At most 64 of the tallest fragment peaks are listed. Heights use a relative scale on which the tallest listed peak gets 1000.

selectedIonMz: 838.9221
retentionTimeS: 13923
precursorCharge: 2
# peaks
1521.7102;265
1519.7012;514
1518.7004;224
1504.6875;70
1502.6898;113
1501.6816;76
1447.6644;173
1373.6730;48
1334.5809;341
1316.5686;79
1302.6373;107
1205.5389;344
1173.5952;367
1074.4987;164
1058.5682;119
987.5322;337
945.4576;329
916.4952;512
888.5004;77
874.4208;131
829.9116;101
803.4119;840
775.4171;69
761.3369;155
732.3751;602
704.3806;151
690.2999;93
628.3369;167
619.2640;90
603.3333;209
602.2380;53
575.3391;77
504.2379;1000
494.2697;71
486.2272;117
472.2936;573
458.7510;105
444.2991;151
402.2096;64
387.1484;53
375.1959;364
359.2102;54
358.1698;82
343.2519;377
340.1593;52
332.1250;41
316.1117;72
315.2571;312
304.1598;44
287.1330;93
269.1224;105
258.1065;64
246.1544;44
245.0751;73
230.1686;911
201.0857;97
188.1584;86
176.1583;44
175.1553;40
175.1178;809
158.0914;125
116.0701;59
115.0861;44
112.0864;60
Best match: [TMT6plex]-LEMEALAADEAER
How sure: 0.99
Mods: a TMT 6/10/11-plex tag on the N-terminus
Intensity explained: 82%
Backbone bonds with an ion: 12 of 12
Protein match: Dynein regulatory complex subunit 2 (DRC2, A8JB22)
Protein positions: 27-39
Neutral mass: 1675.830 Da
Fragment matches: imm(R-NH3) = 112.0864, y1-NH3 = 158.0914, y1 = 175.1178, int EA = 201.0857, whole tag = 230.1686, int DE = 245.0751, int AAD = 258.1065, y2-NH3 = 287.1330, y2 = 304.1598, a1 = 315.2571, int ADE = 316.1117, int MEA = 332.1250, b1 = 343.2519, y3-NH3 = 358.1698, y3 = 375.1959, int AADE = 387.1484, a2 = 444.2991, b2 = 472.2936, y4-H2O = 486.2272, y4 = 504.2379, a3 = 575.3391, y5-NH3 = 602.2380, b3 = 603.3333, y5 = 619.2640, y6 = 690.2999, a4 = 704.3806, b4 = 732.3751, y7 = 761.3369, a5 = 775.4171, b5 = 803.4119, precursor-H2O^2+ = 829.9116, y8 = 874.4208, a6 = 888.5004, b6 = 916.4952, y9 = 945.4576, b7 = 987.5322, b8 = 1058.5682, y10 = 1074.4987, b9 = 1173.5952, y11 = 1205.5389, b10 = 1302.6373, y12-H2O = 1316.5686, y12 = 1334.5809, b11 = 1373.6730

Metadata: In terms of species, the sample is from Chlamydomonas reinhardtii. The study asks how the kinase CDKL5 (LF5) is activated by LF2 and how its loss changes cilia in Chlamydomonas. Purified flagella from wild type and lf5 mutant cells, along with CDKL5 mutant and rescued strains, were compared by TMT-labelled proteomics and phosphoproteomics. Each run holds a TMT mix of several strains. The enzyme used for digestion was trypsin. MS/MS fragmentation: HCD.